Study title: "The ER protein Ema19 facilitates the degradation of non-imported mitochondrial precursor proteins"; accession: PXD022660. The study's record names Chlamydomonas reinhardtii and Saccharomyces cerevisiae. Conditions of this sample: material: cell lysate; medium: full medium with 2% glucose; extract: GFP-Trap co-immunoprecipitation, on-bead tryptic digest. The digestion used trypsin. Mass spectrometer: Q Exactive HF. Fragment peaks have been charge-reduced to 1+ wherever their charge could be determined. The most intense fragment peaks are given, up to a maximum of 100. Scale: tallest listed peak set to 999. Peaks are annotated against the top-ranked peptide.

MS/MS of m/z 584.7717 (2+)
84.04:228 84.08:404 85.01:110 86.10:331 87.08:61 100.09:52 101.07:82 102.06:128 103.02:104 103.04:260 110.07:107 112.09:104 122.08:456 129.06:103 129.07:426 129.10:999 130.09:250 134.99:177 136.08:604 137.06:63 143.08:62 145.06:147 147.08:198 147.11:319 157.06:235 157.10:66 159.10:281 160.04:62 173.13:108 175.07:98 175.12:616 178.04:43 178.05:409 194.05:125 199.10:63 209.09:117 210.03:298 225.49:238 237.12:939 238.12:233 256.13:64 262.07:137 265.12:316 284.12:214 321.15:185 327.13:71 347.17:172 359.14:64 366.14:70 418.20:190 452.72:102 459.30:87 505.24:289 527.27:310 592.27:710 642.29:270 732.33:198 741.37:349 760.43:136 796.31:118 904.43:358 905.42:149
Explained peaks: y1 +R 175.12; y4 +HNT 527.27; y5 +D 642.29; y6 +V 741.37; y7 +Y 904.43; y7++ 452.72; b2 +TY 265.12; a2 237.12; imm(H) 110.07; imm(R-NH3) 112.09; imm(Y) 136.08
First choice: TYYVDHNTR
Reliability: confident
Formula: C51H73N15O17
Theoretical neutral mass: 1167.5309 Da
Share of listed intensity explained: 29%
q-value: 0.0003
Organism: Saccharomyces cerevisiae
Observed mass: 1167.529 Da
Order not fixed by the main ion series: T1-Y2, H6-T8